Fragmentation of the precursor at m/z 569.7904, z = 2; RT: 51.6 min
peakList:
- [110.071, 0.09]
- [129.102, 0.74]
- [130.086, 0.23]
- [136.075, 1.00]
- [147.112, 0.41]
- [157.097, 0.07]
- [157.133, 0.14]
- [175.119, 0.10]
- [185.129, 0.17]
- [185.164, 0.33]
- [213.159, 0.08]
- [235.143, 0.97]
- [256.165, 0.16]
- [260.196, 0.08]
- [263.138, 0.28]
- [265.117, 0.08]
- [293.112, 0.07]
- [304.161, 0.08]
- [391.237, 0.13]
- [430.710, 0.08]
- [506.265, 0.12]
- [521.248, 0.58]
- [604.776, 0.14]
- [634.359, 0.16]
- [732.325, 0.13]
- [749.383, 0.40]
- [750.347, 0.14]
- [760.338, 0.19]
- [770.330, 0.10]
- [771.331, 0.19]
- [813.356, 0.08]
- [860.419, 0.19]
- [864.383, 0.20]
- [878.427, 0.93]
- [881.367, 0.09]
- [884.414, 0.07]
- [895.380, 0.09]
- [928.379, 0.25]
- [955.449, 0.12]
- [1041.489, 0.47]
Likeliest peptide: LAAITSYDER
How sure: 0.80
Alternative assignments: YVRSEDELK, probability 0.15
More than one peptide fits the precursor and some of the fragments.
Explained peaks for the leading candidate:
- imm(Y), 136.075
- b2, 185.129
- b3, 256.165
- a2, 157.133
- y6, 770.330
- y1, 175.119
- y2, 304.161

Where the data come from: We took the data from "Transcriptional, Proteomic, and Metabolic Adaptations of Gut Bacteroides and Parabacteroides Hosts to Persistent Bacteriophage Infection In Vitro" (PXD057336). The peptides result from digestion with trypsin. Note that the data were acquired on Orbitrap Exploris 480 with HCD fragmentation.